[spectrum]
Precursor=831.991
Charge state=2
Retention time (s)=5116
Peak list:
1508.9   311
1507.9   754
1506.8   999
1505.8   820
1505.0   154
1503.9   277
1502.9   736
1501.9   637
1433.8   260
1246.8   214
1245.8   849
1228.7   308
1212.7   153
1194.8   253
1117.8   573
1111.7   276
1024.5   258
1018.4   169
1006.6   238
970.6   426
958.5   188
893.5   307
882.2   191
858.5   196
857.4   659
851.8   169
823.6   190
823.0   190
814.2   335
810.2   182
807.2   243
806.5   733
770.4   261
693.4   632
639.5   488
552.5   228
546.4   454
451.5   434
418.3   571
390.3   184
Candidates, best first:
- (+304.21)-IQFLSMSTK(+304.21) (prob. 99%)
Modifications: a TMTpro tag on the N-terminus and a TMTpro tag on K9; Chemical formula: C63[13C]14H129N13[15N]4O20S; Theoretical neutral mass: 1661.9672 Da; Bond coverage: 8 of 8; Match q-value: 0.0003; Neutral mass: 1661.967 Da
Peak annotations: 390.3 = a1, 418.3 = b1, 451.5 = y1, 546.4 = b2, 552.5 = y2, 639.5 = y3, 693.4 = b3, 770.4 = y4, 806.5 = b4, 823.0 = prec-18(2+), 857.4 = y5, 858.5 = y5+i, 893.5 = b5, 970.6 = y6, 1006.6 = b6-18, 1024.5 = b6, 1111.7 = b7, 1117.8 = y7, 1194.8 = b8-18, 1212.7 = b8, 1245.8 = y8, 1246.8 = y8+i

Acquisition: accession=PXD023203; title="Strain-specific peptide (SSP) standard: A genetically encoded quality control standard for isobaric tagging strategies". The sample analysed here came from Mus musculus. Sample details: material: liver; mixed channels: liver from 8 mouse strains (129S1/SvImJ, A/J, C57BL/6J, CAST/EiJ, NOD/ShiLtJ, NZO/HlLtJ, PWK/PhJ, WSB/EiJ). The proteins were cleaved with trypsin. The fragmentation method was CID, and the measurements were made on Orbitrap Eclipse. Fragment masses are of low resolution, good to about 0.5 m/z.